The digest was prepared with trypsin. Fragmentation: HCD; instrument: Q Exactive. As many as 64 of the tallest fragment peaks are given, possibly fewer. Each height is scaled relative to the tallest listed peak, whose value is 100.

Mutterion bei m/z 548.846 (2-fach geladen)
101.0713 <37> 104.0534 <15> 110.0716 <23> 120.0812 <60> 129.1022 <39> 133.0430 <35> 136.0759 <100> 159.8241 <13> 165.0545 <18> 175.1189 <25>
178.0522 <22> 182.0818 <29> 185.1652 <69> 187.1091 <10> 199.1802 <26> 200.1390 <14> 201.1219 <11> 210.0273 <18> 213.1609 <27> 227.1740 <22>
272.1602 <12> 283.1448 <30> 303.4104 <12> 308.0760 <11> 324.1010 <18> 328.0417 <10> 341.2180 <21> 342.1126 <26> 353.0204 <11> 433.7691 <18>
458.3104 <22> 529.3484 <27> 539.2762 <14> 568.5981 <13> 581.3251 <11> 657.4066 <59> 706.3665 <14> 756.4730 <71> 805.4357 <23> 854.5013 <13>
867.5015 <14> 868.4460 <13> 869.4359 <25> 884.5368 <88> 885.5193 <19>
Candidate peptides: {"IVQVQAGIIR": "confident, 99%"}
Cleavages seen: 6 of 9 | Order not fixed by the main ion series: I1-V2, G7-I9
What each peak is:
884.5368 y8
756.4730 y7
185.1652 a2
657.4066 y6
101.0713 Imm-Q
213.1609 b2
529.3484 y5
175.1189 y1
458.3104 y4
341.2180 b3
867.5015 y8-NH3